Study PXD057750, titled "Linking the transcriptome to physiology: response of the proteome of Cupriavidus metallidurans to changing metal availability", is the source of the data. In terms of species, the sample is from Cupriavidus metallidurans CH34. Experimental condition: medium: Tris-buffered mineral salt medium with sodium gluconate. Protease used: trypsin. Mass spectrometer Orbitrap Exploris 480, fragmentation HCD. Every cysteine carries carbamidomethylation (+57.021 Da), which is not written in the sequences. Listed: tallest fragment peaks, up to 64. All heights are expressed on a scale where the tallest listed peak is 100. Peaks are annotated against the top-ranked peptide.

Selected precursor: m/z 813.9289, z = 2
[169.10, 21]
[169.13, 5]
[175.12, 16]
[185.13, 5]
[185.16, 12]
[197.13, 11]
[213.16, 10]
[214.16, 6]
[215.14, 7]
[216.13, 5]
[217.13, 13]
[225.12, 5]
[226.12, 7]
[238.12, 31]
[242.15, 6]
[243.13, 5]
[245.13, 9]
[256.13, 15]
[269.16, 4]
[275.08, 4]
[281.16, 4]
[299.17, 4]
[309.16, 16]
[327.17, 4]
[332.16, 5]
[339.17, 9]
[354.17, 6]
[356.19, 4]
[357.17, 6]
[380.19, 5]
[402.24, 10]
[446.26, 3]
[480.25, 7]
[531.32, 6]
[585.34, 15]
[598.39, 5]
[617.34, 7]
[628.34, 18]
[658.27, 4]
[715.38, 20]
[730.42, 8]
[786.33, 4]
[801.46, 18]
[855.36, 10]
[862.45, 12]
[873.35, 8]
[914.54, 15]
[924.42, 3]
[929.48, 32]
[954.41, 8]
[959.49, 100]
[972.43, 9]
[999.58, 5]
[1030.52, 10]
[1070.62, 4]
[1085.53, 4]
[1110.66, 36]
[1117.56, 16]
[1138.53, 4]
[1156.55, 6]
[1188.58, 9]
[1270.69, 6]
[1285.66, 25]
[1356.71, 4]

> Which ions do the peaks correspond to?
175.12 (y1), 402.24 (y3), 617.34 (y5), 730.42 (y6), 801.46 (y7), 914.54 (y8), 1110.66 (y10), 1270.69 (y11), 243.13 (b2), 357.17 (b3), 225.12 (b2-H2O), 339.17 (b3-H2O), 215.14 (a2), 356.19 (int QLN)

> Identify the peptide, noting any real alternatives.
ELNCPVIALSQLNR
Confidence: 90%

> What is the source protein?
Replicative DNA helicase (dnaB, Q1LLX2), residues 363 to 376.

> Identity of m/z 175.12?
At m/z 175.12: y1, corresponding to the last residue (R), charge 1+.